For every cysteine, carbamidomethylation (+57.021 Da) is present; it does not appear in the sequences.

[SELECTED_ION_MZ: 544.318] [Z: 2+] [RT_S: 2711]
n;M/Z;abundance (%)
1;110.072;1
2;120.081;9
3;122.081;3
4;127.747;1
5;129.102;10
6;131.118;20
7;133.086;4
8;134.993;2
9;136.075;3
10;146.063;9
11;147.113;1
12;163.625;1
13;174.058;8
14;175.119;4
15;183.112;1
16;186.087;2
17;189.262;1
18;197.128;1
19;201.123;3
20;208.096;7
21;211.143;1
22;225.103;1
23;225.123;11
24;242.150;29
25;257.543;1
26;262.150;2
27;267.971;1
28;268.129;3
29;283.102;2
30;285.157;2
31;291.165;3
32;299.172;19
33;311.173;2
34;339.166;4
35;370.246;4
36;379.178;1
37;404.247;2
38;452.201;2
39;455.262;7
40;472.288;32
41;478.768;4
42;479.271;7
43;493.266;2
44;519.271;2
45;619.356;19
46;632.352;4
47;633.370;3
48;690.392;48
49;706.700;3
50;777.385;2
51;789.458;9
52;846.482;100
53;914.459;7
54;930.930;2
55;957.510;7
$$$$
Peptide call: LQGVAFPISR
Conf.: 0.99
Modifications: none
Molecular formula: C50H82N14O13
Intensity explained: 71%
Cleavages seen: 7 of 9
Taxon: Homo sapiens
Precursor neutral mass: 1086.621 Da
Assigned peaks: y8 at 846.482, y6 at 690.392, y4 at 472.288, b2 at 242.150, y5 at 619.356, b3 at 299.172, b2-NH3 at 225.123, immonium F at 120.081, y7 at 789.458, y4-NH3 at 455.262, y9-NH3 at 957.510, y9-H2O(2+) at 478.768, y1 at 175.119, internal-IS at 201.123, internal-QGV at 285.157, y2 at 262.150, internal-QG at 186.087, internal-PI at 211.143, internal-IS-H2O at 183.112

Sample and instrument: The sample originates from Homo sapiens. The data were collected using HCD fragmentation.